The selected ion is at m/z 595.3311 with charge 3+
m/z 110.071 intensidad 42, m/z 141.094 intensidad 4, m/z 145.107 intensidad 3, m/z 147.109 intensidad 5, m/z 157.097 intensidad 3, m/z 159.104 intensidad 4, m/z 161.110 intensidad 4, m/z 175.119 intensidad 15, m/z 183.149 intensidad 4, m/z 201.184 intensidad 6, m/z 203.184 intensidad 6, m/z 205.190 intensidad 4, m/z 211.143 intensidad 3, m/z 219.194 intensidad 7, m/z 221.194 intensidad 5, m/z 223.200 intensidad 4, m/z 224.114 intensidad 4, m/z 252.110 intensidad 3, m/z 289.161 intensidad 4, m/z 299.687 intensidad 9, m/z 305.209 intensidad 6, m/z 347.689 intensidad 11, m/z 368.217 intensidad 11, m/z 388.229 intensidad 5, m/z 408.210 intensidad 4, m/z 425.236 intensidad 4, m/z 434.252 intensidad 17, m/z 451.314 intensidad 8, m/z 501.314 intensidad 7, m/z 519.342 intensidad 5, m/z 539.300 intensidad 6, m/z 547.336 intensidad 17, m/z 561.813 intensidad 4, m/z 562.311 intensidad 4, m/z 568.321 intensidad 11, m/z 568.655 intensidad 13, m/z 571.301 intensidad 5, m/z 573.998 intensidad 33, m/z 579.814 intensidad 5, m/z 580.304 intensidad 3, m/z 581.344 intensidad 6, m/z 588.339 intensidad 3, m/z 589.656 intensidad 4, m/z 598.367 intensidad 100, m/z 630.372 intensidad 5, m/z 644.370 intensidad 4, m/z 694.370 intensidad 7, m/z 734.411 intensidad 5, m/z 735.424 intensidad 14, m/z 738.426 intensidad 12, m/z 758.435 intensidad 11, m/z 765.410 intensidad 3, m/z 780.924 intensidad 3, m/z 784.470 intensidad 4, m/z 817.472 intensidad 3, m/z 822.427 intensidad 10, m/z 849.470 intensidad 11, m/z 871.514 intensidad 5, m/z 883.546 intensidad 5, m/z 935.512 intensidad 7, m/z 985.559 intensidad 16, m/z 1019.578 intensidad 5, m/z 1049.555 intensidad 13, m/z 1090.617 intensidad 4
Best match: [+304.2054]-EIM[+15.9949]AGLNHPLVNR
Confidence in the match: high, 99%
Elemental formula: C70[13C]7H130N23[15N]O22S; Precursor error: -0.2 ppm; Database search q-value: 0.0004; Source protein: Protein kinase domain-containing protein (PTTT1_LOCUS46688, A0A8J9SVI8); Residues: 59-71; Measured neutral mass: 1782.971 Da; Order not shown by the fragments: none
Fragment matches: [(598.367, "y5"), (110.071, "imm H"), (573.998, "p-CH4SO+++"), (547.336, "b2"), (434.252, "b1"), (985.559, "b7-CH4SO"), (175.119, "y1"), (735.424, "y6"), (1049.555, "b7"), (849.470, "y7"), (368.217, "y6++"), (758.435, "b5-CH4SO"), (822.427, "b5"), (299.687, "y5++"), (501.314, "y4"), (694.370, "b3"), (935.512, "b6"), (581.344, "y5-NH3"), (305.209, "whole tag"), (519.342, "a2"), (871.514, "b6-CH4SO"), (388.229, "y3"), (1019.578, "y9"), (630.372, "b3-CH4SO"), (1090.617, "y10"), (224.114, "int(NH-CO)"), (589.656, "p-NH3+++"), (289.161, "y2"), (183.149, "int(PL-CO)"), (425.236, "y7++"), (211.143, "int(PL)"), (252.110, "int(NH)"), (765.410, "b4")]

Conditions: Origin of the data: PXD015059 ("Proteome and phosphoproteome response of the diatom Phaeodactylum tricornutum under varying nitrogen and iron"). The sample was sourced from Phaeodactylum tricornutum. The proteins underwent trypsin digestion. The instrument was LTQ Orbitrap Velos.